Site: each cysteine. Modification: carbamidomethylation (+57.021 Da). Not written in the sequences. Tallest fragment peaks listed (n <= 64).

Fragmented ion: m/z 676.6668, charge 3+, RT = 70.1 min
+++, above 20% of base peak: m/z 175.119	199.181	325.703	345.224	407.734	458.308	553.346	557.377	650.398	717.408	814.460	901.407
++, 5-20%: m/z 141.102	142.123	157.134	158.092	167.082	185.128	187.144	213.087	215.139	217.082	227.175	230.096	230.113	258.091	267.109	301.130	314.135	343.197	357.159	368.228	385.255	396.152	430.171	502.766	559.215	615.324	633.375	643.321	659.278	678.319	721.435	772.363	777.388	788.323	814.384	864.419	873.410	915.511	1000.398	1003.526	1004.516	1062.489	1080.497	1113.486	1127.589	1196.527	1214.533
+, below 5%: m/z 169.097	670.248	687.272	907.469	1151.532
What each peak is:
mz,ion
175.12,y1
345.22,y3
458.31,y4
557.38,y5
717.41,y6
814.46,y7
407.73,y7^2
915.51,y8
1127.59,y10
215.14,b2
343.20,b3
643.32,b5
772.36,b6
901.41,b7
1113.49,b9
1214.53,b10
158.09,y1-NH3
1196.53,b10-H2O
187.14,a2
615.32,a5
873.41,a7
213.09,int. PD
217.08,int. DT
230.10,int. PC-CO
230.11,int. TQ
258.09,int. PC
267.11,int. HE
301.13,int. YH
314.14,int. PDT
357.16,int. PCV
396.15,int. HEE
430.17,int. YHE
559.22,int. YHEE
Leading candidate: ITQYHEEPDTPCVLGLR
Confidence: 99%
Next best: -
PTMs: only the fixed ones | Chemical formula: C88H138N24O29S | Monoisotopic mass: 2026.9782 Da | Mass error: +0.2 ppm | Explained intensity: 59% | Bonds covered: 12 of 16 | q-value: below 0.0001 | Protein: Alpha-aspartyl dipeptidase (si:dkey-69o16.5, A0A8C4EN86) | Taxon: Dicentrarchus labrax | Measured neutral mass: 2026.979 Da | Residues whose order the peaks leave open: I1-T2, Y4-H5, P8-D9, G15-L16

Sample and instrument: The sample derives from Dicentrarchus labrax. Proteins were subjected to digestion with trypsin. Instrument of acquisition: Q Exactive.